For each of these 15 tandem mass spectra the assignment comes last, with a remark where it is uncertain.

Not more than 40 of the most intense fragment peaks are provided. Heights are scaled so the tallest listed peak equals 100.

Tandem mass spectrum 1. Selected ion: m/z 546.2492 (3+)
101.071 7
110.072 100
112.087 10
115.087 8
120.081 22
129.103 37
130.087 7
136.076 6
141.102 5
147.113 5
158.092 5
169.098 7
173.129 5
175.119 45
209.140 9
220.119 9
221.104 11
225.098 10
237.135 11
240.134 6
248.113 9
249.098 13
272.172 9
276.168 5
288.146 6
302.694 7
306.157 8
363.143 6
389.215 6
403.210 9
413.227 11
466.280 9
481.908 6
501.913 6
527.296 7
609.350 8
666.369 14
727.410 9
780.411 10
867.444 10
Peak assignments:
175.119 y1
276.168 y2
413.227 y3
609.350 y5
666.369 y6
780.411 y7
867.444 y8
158.092 y1-NH3
248.113 b2-H2O
249.098 b2-NH3
101.071 a1
209.140 VH-CO internal
225.098 HS internal
237.135 VH internal
110.072 imm H
112.087 imm R-NH3
ID: QHSIS(ph)HSNGPVHTR
ID confidence: low, 60%
Could also be: QHS(ph)ISHSNGPVHTR (very low, 35%)
The peaks do not settle the modification site.
Taxon: Neurospora crassa | Precursor neutral mass: 1635.726 Da

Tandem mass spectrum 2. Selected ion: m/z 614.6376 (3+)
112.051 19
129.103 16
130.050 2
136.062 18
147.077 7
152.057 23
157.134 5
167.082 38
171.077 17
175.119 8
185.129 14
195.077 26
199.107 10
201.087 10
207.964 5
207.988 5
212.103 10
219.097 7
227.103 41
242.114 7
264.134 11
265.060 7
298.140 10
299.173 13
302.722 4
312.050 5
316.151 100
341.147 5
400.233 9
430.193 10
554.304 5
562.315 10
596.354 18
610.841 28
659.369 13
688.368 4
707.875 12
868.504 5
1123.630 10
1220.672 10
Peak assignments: no assignments
ID: no reliable match
Precursor neutral mass: 1840.891 Da

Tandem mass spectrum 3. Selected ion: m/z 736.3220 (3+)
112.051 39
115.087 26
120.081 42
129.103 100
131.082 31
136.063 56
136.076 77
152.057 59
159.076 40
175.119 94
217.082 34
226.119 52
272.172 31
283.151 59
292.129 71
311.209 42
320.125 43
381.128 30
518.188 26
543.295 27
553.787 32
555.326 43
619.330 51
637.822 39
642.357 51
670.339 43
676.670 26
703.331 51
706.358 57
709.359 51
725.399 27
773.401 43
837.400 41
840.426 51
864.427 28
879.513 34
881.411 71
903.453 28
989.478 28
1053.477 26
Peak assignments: no assignments
ID: unknown
Precursor neutral mass: 2205.944 Da

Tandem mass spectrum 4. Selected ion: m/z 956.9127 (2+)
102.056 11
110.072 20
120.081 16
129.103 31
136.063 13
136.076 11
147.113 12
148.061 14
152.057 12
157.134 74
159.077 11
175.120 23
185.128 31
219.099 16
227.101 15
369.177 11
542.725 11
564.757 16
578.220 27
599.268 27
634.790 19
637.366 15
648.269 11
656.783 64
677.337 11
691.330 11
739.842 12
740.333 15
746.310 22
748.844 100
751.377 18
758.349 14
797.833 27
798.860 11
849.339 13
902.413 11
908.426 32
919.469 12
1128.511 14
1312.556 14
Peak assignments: no assignments
ID: no peptide assigned
Precursor neutral mass: 1911.811 Da

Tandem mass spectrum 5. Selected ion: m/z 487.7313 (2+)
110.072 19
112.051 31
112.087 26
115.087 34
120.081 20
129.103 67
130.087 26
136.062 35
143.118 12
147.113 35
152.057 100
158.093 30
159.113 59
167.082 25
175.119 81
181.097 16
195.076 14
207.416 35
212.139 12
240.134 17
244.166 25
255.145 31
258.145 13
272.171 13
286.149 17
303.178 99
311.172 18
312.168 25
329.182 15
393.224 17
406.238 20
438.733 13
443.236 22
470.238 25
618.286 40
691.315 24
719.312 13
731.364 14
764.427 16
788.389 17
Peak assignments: no assignments
ID: not identified
Precursor neutral mass: 973.448 Da

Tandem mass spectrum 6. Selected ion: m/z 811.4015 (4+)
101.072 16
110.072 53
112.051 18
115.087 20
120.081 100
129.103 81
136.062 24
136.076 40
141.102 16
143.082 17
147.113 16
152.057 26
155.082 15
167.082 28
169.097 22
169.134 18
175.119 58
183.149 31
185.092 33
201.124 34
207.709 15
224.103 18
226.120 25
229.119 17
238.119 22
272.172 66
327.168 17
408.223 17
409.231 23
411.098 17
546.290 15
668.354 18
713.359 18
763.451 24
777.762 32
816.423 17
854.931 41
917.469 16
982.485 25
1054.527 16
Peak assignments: no assignments
ID: no confident match
Precursor neutral mass: 3241.577 Da

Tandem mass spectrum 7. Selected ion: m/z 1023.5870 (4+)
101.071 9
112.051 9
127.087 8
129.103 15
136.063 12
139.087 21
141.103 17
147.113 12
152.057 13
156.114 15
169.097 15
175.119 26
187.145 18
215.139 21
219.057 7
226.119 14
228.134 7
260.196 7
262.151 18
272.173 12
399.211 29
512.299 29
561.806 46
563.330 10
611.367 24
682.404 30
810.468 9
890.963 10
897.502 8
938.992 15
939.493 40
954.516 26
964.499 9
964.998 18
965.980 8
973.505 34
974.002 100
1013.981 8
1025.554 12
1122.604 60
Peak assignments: no assignments
ID: no reliable match
Precursor neutral mass: 4090.319 Da

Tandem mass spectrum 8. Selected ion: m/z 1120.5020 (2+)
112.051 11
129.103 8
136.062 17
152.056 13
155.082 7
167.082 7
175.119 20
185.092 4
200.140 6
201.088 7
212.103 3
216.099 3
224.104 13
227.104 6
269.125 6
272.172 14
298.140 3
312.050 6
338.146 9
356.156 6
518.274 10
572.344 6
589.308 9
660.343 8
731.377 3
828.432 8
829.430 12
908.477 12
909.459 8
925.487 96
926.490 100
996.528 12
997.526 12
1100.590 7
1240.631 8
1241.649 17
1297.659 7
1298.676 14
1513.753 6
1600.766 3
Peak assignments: no assignments
ID: unassigned
Precursor neutral mass: 2238.989 Da

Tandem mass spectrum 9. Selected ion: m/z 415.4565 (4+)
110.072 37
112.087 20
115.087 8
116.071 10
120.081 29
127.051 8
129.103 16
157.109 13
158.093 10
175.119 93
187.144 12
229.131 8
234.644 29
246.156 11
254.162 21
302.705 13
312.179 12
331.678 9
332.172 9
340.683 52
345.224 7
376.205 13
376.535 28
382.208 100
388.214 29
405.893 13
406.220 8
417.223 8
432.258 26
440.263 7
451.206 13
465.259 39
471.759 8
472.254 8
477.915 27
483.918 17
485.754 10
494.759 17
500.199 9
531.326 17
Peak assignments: no assignments
ID: no peptide assigned
Precursor neutral mass: 1657.797 Da

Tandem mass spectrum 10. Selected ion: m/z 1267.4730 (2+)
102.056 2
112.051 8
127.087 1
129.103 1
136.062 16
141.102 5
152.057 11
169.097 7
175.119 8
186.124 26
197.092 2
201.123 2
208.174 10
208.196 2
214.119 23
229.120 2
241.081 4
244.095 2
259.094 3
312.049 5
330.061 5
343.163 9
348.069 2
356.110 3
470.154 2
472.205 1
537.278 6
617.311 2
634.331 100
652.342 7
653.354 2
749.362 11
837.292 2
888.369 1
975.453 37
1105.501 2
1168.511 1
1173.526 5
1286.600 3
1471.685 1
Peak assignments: no assignments
ID: no reliable match
Precursor neutral mass: 2532.931 Da

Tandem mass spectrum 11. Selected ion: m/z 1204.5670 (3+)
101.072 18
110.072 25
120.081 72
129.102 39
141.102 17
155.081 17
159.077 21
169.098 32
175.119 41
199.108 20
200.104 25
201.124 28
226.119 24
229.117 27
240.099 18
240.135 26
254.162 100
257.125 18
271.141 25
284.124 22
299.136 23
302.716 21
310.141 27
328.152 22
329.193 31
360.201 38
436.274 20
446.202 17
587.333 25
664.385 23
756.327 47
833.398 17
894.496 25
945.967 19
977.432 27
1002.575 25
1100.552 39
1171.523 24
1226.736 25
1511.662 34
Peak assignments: no assignments
ID: no reliable match
Precursor neutral mass: 3610.679 Da

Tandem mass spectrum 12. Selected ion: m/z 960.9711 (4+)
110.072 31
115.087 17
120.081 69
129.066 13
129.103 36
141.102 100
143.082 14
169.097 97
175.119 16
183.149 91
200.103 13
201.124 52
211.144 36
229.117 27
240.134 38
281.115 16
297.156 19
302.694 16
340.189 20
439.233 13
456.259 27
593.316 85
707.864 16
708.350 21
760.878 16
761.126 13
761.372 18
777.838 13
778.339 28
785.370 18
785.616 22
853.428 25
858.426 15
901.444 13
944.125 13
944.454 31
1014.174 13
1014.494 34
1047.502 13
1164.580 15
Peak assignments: no assignments
ID: no reliable match
Precursor neutral mass: 3839.855 Da

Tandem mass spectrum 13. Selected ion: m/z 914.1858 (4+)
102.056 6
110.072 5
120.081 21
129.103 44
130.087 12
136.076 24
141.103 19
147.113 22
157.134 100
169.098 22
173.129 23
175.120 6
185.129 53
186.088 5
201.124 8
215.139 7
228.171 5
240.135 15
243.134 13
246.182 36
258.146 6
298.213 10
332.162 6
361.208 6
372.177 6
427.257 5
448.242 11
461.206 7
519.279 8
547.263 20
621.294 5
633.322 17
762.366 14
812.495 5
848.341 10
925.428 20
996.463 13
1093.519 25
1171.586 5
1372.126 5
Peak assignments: no assignments
ID: no reliable match
Precursor neutral mass: 3652.714 Da

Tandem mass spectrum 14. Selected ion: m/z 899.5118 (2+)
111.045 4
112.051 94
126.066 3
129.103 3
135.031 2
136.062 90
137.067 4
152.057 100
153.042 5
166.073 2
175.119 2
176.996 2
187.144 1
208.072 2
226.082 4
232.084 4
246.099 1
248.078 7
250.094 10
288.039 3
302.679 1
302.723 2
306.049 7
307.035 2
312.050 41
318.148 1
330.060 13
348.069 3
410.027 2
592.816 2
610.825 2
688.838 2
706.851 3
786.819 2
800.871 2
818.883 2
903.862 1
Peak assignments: no assignments
ID: no confident match
Precursor neutral mass: 1797.009 Da

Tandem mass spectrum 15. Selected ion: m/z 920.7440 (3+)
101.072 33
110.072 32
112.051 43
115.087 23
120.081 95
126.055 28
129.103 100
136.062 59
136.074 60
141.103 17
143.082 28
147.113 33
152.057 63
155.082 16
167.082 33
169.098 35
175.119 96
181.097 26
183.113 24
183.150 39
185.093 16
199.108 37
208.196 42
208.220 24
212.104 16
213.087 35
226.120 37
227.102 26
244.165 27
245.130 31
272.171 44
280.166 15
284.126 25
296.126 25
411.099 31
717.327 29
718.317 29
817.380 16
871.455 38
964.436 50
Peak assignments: no assignments
ID: no reliable match
Precursor neutral mass: 2759.210 Da

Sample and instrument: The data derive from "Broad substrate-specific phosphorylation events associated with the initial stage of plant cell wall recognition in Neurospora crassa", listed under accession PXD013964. Species of origin: Neurospora crassa. The peptides result from digestion with trypsin. Measurements were performed with Q Exactive as the instrument.